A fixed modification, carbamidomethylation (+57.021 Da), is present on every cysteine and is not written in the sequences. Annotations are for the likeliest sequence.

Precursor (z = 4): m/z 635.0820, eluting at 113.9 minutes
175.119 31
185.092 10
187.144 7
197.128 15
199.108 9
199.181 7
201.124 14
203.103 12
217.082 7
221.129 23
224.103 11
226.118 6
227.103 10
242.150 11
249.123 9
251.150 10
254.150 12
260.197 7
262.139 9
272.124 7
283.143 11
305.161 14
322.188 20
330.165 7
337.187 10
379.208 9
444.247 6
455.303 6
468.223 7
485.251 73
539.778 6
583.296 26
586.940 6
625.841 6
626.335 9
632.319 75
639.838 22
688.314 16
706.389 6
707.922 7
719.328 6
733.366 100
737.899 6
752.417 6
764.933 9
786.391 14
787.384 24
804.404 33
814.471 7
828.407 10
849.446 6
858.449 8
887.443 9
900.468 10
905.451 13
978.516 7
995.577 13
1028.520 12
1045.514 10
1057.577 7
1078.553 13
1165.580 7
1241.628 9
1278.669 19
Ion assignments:
ion	m/z
y1	175.119
y2	322.188
y3	485.251
y4	632.319
y5	733.366
y6	804.404
y7	905.451
b2	201.124
b4	444.247
b6	688.314
b7	787.384
b8	900.468
b9	1028.520
b10	1165.580
b10^2+	583.296
b11	1278.669
b11^2+	639.838
b13^2+	737.899
y2-17	305.161
y3-17	468.223
y6-18	786.391
y7-18	887.443
y9-18	1045.514
y11-18	1241.628
b16-18^2+	858.449
internal TT-18	185.092
internal PV	197.128
internal TT	203.103
internal TF-28	221.129
internal LQ	242.150
internal TF	249.123
internal HL	251.150
internal PVG	254.150
internal LQH	379.208
Shortlist:
1. SLKDEDVLQHLPVGTTATFYFR 99%
Molecular formula: C116H177N29O35 | Theoretical neutral mass: 2536.2962 Da | Mass error: +1.1 ppm | From protein: Very-long-chain enoyl-CoA reductase (tecrb, A0A8P4G4A5) | Location: 58-79 | Taxon: Dicentrarchus labrax | Residues the ladder does not order: S1-L2, K3-D4, E5-D6, P12-V13, G14-T15

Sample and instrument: Source organism: Dicentrarchus labrax. Sample conditions: material: liver; time: 85 days of feeding. Protease for the digest: trypsin. The instrument in this experiment was Q Exactive.